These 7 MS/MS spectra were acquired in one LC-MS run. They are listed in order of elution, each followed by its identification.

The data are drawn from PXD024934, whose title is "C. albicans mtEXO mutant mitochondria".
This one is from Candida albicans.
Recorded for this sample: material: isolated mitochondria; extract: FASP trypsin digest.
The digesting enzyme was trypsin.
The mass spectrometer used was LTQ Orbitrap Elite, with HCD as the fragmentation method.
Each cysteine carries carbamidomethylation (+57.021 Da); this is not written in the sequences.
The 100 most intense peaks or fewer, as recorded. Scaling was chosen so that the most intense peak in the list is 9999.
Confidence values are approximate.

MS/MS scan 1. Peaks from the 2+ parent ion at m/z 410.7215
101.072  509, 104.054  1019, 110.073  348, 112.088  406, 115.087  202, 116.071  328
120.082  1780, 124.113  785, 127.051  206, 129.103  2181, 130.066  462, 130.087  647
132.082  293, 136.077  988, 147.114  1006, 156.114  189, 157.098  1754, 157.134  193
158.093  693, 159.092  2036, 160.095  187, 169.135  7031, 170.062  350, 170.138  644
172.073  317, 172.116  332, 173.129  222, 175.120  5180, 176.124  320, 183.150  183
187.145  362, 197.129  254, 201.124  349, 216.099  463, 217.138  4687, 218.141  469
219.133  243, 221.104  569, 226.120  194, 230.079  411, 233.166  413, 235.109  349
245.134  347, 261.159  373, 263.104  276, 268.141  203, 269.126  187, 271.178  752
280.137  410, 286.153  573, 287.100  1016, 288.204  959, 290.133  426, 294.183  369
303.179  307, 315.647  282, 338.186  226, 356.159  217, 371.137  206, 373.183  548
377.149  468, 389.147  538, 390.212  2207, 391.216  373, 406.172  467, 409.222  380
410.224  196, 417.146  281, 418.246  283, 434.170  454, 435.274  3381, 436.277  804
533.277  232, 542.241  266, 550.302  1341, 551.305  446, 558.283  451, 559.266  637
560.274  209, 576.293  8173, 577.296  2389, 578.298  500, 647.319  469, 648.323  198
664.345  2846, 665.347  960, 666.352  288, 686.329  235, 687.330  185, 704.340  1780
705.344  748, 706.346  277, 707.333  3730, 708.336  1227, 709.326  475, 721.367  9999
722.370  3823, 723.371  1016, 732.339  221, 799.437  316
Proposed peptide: VGNDFIR (very high)
Monoisotopic mass: 819.4239 Da
Cleavages seen: 6 of 6
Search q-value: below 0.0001
Precursor neutral mass: 819.428 Da
Residues the ladder does not order: none
Peak labels:
* 175.12 = y1 +R
* 288.20 = y2 +I
* 435.27 = y3 +F
* 550.30 = y4 +D
* 664.35 = y5 +N
* 721.37 = y6 +G
* 157.10 = b2 +VG
* 158.09 = y1-NH3
* 271.18 = y2-NH3
* 418.25 = y3-NH3
* 533.28 = y4-NH3
* 647.32 = y5-NH3
* 704.34 = y6-NH3
* 129.10 = a2
* 287.10 = internal-GND
* 377.15 = internal-NDF
* 434.17 = internal-GNDF
* 112.09 = imm. R-NH3
* 120.08 = imm. F
* 176.12 = y1 isotope
* 436.28 = y3 isotope
* 551.31 = y4 isotope
* 648.32 = y5-NH3 isotope
* 665.35 = y5 isotope
* 666.35 = y5 2nd isotope
* 705.34 = y6-NH3 isotope
* 706.35 = y6-NH3 2nd isotope
* 722.37 = y6 isotope
* 723.37 = y6 2nd isotope

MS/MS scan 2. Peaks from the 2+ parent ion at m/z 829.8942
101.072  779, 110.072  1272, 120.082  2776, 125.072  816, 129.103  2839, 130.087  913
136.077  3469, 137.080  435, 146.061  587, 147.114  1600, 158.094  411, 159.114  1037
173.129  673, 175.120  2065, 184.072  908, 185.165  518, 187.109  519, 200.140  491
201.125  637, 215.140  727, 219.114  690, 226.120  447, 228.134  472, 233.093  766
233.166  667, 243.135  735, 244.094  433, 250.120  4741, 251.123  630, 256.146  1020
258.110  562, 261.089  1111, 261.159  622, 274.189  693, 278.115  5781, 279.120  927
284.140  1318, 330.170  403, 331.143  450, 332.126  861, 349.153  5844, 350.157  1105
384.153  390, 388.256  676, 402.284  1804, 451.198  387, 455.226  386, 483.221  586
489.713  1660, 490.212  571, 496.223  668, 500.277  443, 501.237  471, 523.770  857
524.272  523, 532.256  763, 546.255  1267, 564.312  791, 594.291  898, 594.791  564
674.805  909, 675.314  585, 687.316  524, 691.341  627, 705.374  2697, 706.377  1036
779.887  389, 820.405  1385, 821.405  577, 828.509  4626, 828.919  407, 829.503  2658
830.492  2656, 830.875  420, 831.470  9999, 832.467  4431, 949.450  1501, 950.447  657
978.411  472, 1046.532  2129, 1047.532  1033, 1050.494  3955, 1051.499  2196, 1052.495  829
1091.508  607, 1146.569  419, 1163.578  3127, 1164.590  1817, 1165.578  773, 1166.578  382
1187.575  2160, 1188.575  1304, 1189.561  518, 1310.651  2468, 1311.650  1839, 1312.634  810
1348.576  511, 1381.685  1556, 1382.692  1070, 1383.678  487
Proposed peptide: NYAFLTEDGMDKVR (high)
Monoisotopic mass: 1657.7770 Da
Cleavages seen: 10 of 13
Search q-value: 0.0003
Protein: tRNA threonylcarbamoyladenosine dehydratase (HMA1, A0A1D8PG18)
Precursor neutral mass: 1657.774 Da
Residues the ladder does not order: N1-Y2, G9-D11
Peak labels:
* 175.12 = y1 +R
* 274.19 = y2 +V
* 402.28 = y3 +K
* 705.37 = y6 +GMD
* 820.41 = y7 +D
* 949.45 = y8 +E
* 1050.49 = y9 +T
* 1163.58 = y10 +L
* 1310.65 = y11 +F
* 1381.69 = y12 +A
* 691.34 = y12++
* 278.12 = b2 +NY
* 349.15 = b3 +A
* 496.22 = b4 +F
* 158.09 = y1-NH3
* 261.09 = b2-NH3
* 331.14 = b3-H2O
* 332.13 = b3-NH3
* 250.12 = a2
* 215.14 = internal-LT
* 219.11 = internal-AF
* 120.08 = imm. F
* 136.08 = imm. Y
* 137.08 = imm. Y isotope
* 251.12 = a2 isotope
* 279.12 = b2 isotope
* 350.16 = b3 isotope
* 706.38 = y6 isotope
* 821.41 = y7 isotope
* 950.45 = y8 isotope
* 1051.50 = y9 isotope
* 1052.50 = y9 2nd isotope
* 1164.59 = y10 isotope
* 1311.65 = y11 isotope
* 1382.69 = y12 isotope

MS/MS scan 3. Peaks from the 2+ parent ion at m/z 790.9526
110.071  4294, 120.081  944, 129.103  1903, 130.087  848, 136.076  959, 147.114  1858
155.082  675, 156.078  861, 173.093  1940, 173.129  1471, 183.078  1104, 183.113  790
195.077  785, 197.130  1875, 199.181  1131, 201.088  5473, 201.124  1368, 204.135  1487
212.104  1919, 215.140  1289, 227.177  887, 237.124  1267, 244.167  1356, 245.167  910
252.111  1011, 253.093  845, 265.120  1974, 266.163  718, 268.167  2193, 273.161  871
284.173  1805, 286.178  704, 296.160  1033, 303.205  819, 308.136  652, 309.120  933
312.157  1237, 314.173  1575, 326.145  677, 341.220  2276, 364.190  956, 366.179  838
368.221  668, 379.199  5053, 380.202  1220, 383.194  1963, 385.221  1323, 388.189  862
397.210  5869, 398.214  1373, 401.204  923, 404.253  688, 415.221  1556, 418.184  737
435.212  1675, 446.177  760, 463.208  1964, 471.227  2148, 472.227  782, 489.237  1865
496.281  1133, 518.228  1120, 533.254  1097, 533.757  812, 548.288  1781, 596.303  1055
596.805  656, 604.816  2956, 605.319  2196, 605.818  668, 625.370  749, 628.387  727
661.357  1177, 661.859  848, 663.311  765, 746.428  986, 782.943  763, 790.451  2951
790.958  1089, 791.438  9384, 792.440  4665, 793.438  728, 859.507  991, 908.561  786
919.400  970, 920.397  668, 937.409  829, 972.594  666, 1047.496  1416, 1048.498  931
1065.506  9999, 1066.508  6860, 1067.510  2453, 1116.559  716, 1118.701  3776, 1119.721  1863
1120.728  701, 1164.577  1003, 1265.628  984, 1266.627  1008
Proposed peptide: NPNHPIGILHDLIK (very high)
Monoisotopic mass: 1579.8835 Da
Cleavages seen: 8 of 13
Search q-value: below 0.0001
Protein: Phenylalanine--tRNA ligase, mitochondrial (MSF1, Q5AD28)
Precursor neutral mass: 1579.891 Da
Residues the ladder does not order: N1-P2, P5-I6, G7-L9, H10-D11
Peak labels:
* 147.11 = y1 +K
* 625.37 = y5
* 908.56 = y8 +GIL
* 1118.70 = y10 +PI
* 628.39 = y11++ +H
* 212.10 = b2 +NP
* 326.15 = b3 +N
* 463.21 = b4 +H
* 604.82 = b11++
* 661.36 = b12++ +L
* 129.10 = y1-H2O
* 130.09 = y1-NH3
* 195.08 = b2-NH3
* 308.14 = b3-H2O
* 309.12 = b3-NH3
* 446.18 = b4-NH3
* 596.30 = b11-NH3++
* 435.21 = a4
* 790.96 = prec++
* 110.07 = imm. H
* 596.81 = b11-NH3++ isotope
* 605.32 = b11++ isotope
* 605.82 = b11++ 2nd isotope
* 661.86 = b12++ isotope
Likely also present: EAITVPSAFDYTHK, charge 2, m/z 789.90; its peaks: b2 201.09, y2 284.17, b3 314.17, y3 385.22, b4 415.22, y4 548.29, y5 663.31, y9 1065.51, y10 1164.58, y11 1265.63

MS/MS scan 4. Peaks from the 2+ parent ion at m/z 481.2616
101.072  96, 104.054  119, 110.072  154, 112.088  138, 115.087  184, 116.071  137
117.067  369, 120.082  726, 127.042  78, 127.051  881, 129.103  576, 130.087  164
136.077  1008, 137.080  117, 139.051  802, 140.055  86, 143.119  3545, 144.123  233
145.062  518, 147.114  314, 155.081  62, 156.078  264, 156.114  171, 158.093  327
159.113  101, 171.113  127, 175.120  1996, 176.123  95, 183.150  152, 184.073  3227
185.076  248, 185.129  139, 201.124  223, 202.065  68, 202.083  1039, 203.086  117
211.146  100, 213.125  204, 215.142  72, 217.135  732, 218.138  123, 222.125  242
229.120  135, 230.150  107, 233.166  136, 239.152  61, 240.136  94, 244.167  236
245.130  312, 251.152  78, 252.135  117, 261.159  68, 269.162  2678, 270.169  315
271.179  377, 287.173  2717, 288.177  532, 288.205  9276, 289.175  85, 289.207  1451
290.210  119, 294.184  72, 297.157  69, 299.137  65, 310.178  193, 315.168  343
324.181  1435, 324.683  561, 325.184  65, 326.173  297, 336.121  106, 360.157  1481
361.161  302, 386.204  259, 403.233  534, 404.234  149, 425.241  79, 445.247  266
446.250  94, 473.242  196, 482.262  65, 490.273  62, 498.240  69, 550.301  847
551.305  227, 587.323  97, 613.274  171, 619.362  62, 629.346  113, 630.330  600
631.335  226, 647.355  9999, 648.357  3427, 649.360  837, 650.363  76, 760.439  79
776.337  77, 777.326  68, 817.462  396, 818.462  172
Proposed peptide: GSGIPFDIR (very high)
Monoisotopic mass: 960.5029 Da
Cleavages seen: 7 of 8
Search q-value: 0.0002
Protein: Nuc2p (NUC2, Q5AH07)
Precursor neutral mass: 960.509 Da
Residues the ladder does not order: G1-S2
Peak labels:
* 175.12 = y1 +R
* 288.21 = y2 +I
* 403.23 = y3 +D
* 550.30 = y4 +F
* 647.36 = y5 +P
* 324.18 = y5++
* 760.44 = y6 +I
* 817.46 = y7 +G
* 145.06 = b2 +GS
* 202.08 = b3 +G
* 315.17 = b4 +I
* 158.09 = y1-NH3
* 271.18 = y2-NH3
* 386.20 = y3-NH3
* 629.35 = y5-H2O
* 630.33 = y5-NH3
* 127.05 = b2-H2O
* 184.07 = b3-H2O
* 297.16 = b4-H2O
* 117.07 = a2
* 287.17 = a4
* 143.12 = internal-GI-CO
* 171.11 = internal-GI
* 183.15 = internal-IP-CO
* 201.12 = internal-DI-CO
* 211.15 = internal-IP
* 217.14 = internal-PF-CO
* 229.12 = internal-DI
* 245.13 = internal-PF
* 360.16 = internal-PFD
* 473.24 = internal-IPFD
* 112.09 = imm. R-NH3
* 120.08 = imm. F
* 144.12 = internal-GI-CO isotope
* 176.12 = y1 isotope
* 185.08 = b3-H2O isotope
* 203.09 = b3 isotope
* 218.14 = internal-PF-CO isotope
* 288.18 = a4 isotope
* 289.21 = y2 isotope
* 290.21 = y2 2nd isotope
* 324.68 = y5++ isotope
* 325.18 = y5++ 2nd isotope
* 361.16 = internal-PFD isotope
* 404.23 = y3 isotope
* 551.31 = y4 isotope
* 631.34 = y5-NH3 isotope
* 648.36 = y5 isotope
* 649.36 = y5 2nd isotope
* 650.36 = y5 3rd isotope
* 818.46 = y7 isotope

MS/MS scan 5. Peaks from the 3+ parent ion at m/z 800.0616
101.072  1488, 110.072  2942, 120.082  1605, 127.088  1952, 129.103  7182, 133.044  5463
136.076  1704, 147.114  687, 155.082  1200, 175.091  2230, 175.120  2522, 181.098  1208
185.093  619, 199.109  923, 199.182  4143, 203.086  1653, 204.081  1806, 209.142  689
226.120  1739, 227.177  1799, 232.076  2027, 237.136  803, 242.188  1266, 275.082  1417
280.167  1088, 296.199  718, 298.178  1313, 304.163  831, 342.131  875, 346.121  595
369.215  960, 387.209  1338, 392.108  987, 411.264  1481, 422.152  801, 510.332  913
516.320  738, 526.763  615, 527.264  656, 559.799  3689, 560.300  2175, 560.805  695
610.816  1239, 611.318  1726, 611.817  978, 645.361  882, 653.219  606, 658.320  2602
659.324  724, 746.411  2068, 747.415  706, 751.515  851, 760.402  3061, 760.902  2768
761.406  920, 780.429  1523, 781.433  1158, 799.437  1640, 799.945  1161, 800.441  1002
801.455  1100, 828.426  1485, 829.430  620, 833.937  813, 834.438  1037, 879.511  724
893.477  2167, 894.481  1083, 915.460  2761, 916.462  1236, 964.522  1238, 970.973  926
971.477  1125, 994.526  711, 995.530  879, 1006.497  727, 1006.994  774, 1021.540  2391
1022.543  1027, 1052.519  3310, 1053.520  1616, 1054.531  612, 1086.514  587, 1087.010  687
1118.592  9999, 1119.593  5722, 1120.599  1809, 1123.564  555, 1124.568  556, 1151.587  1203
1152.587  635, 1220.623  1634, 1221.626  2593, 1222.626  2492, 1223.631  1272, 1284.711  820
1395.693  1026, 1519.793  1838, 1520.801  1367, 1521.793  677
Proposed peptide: LLCACNFPSIAVHSGLPQEER (very high)
Monoisotopic mass: 2397.1569 Da
Cleavages seen: 12 of 20
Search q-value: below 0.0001
Protein: ATP-dependent RNA helicase SUB2 (SUB2, A0A1D8PKZ3)
Precursor neutral mass: 2397.163 Da
Residues the ladder does not order: C5-N6, P8-A11, G15-L16, P17-E19
Peak labels:
* 175.12 = y1 +R
* 304.16 = y2 +E
* 658.32 = y5 +PQE
* 828.43 = y7 +GL
* 915.46 = y8 +S
* 1052.52 = y9 +H
* 526.76 = y9++
* 1151.59 = y10 +V
* 1519.79 = y14
* 760.40 = y14++
* 833.94 = y15++ +F
* 970.97 = y17++ +CN
* 1006.50 = y18++ +A
* 1086.51 = y19++ +C
* 227.18 = b2 +LL
* 387.21 = b3 +C
* 199.18 = a2
* 280.17 = internal-PSI-H2O
* 298.18 = internal-PSI
* 346.12 = internal-ACN
* 369.22 = internal-PSIA
* 392.11 = internal-CAC
* 422.15 = internal-CNF
* 101.07 = imm. Q
* 110.07 = imm. H
* 120.08 = imm. F
* 133.04 = imm. C(cam)
* 527.26 = y9++ isotope
* 659.32 = y5 isotope
* 760.90 = y14++ isotope
* 761.41 = y14++ 2nd isotope
* 829.43 = y7 isotope
* 834.44 = y15++ isotope
* 916.46 = y8 isotope
* 971.48 = y17++ isotope
* 1006.99 = y18++ isotope
* 1053.52 = y9 isotope
* 1054.53 = y9 2nd isotope
* 1087.01 = y19++ isotope
* 1152.59 = y10 isotope
* 1520.80 = y14 isotope
* 1521.79 = y14 2nd isotope

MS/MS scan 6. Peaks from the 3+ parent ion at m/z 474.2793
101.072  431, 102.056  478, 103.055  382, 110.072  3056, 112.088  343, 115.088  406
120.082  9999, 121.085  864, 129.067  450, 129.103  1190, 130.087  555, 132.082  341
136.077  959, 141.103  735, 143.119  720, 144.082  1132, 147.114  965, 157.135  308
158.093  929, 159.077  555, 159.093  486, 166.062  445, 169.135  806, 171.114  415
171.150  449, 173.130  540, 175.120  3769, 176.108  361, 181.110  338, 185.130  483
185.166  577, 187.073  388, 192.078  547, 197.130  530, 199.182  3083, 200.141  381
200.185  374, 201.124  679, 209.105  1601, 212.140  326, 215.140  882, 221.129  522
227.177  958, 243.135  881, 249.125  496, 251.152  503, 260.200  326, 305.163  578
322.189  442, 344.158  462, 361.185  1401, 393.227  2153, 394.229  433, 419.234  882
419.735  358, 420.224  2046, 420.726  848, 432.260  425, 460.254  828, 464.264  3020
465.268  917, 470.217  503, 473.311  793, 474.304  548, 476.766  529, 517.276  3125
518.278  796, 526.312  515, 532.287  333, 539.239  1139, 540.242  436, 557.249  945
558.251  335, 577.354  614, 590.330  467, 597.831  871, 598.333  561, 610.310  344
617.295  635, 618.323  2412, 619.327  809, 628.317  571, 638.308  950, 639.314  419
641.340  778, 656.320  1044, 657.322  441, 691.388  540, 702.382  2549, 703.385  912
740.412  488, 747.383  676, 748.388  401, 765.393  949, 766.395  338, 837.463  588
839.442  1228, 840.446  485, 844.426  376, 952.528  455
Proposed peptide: LILELHGEEIVR (very high)
Monoisotopic mass: 1419.8086 Da
Cleavages seen: 5 of 11
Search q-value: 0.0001
Protein: Nuc2p (NUC2, Q5AH07)
Precursor neutral mass: 1419.816 Da
Residues the ladder does not order: L3-E4, G7-V11
Peak labels:
* 175.12 = y1 +R
* 702.38 = y6
* 839.44 = y7 +H
* 420.22 = y7++
* 952.53 = y8 +L
* 476.77 = y8++
* 597.83 = y10++ +LE
* 227.18 = b2 +LI
* 158.09 = y1-NH3
* 532.29 = y9-H2O++
* 199.18 = a2
* 102.06 = imm. E
* 110.07 = imm. H
* 112.09 = imm. R-NH3
* 200.19 = a2 isotope
* 420.73 = y7++ isotope
* 598.33 = y10++ isotope
* 703.39 = y6 isotope
* 840.45 = y7 isotope

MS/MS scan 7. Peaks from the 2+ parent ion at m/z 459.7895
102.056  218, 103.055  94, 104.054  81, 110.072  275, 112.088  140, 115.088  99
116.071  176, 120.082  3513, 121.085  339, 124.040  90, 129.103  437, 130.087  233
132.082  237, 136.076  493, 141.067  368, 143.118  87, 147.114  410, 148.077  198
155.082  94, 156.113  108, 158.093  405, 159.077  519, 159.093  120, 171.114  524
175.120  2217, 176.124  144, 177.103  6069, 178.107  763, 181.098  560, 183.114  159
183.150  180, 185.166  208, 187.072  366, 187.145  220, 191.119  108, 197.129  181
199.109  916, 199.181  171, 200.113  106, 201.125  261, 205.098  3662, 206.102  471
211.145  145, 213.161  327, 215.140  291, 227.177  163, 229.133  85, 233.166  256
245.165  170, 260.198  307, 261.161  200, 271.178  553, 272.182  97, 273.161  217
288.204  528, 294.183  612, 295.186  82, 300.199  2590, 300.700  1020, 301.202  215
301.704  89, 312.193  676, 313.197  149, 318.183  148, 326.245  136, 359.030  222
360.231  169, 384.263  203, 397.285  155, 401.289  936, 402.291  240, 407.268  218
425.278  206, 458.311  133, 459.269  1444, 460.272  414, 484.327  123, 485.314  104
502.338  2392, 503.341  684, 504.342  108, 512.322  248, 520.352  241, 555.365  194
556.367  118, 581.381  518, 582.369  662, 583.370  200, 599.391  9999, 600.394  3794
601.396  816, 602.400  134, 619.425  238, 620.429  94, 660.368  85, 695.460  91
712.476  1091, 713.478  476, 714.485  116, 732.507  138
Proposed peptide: GEIVLFLK (high)
Monoisotopic mass: 917.5586 Da
Cleavages seen: 6 of 7
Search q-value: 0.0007
Precursor neutral mass: 917.564 Da
Residues the ladder does not order: G1-E2
Peak labels:
* 147.11 = y1 +K
* 260.20 = y2 +L
* 407.27 = y3 +F
* 520.35 = y4 +L
* 619.43 = y5 +V
* 732.51 = y6 +I
* 187.07 = b2 +GE
* 129.10 = y1-H2O
* 130.09 = y1-NH3
* 159.08 = a2
* 102.06 = imm. E
* 120.08 = imm. F
* 121.09 = imm. F isotope
* 620.43 = y5 isotope
Likely also present: GFLPTILR, charge 2, m/z 458.79; its peaks: y1 175.12, b2 205.10, y2 288.20, b3 318.18, y3 401.29, y4 502.34, y5 599.39, y6 712.48